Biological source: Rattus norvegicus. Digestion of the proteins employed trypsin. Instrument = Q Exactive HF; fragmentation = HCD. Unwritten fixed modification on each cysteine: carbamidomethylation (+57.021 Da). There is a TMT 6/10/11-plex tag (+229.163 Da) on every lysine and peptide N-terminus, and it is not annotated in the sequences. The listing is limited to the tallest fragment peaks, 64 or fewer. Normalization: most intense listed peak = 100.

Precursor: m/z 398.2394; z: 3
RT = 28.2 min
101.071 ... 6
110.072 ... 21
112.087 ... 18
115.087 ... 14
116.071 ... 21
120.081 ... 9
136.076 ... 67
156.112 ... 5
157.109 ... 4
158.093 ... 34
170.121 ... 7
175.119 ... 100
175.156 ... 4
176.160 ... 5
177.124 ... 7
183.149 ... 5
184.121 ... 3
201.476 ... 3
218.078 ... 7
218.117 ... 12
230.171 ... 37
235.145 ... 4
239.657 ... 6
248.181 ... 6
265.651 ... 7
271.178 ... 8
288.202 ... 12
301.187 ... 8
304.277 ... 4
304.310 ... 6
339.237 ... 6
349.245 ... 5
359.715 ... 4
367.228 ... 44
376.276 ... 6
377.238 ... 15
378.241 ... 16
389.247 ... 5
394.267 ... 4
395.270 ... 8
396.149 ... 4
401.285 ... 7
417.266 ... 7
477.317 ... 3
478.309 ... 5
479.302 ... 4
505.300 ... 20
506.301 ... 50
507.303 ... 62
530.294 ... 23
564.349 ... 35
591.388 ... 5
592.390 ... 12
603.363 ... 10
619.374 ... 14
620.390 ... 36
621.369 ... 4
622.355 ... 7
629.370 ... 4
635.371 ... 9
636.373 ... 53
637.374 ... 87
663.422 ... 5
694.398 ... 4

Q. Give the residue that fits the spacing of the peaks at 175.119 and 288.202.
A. Taking the difference yields 113.083, in agreement with leucine or isoleucine (L/I), residue mass 113.084.

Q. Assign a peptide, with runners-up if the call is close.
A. {"HYVYIIR": "99%"}

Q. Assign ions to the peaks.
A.
ion	m/z
immonium H	110.072
immonium R-NH3	112.087
immonium Y	136.076
y(1)-H2O	157.109
y(1)-NH3	158.093
y(1)	175.119
b(1)^2+	184.121
cleaved tag	230.171
b(2)^2+	265.651
y(2)-NH3	271.178
y(2)	288.202
a(1)	339.237
b(1)	367.228
y(3)	401.285
b(2)	530.294
y(4)	564.349
b(3)	629.370
y(5)	663.422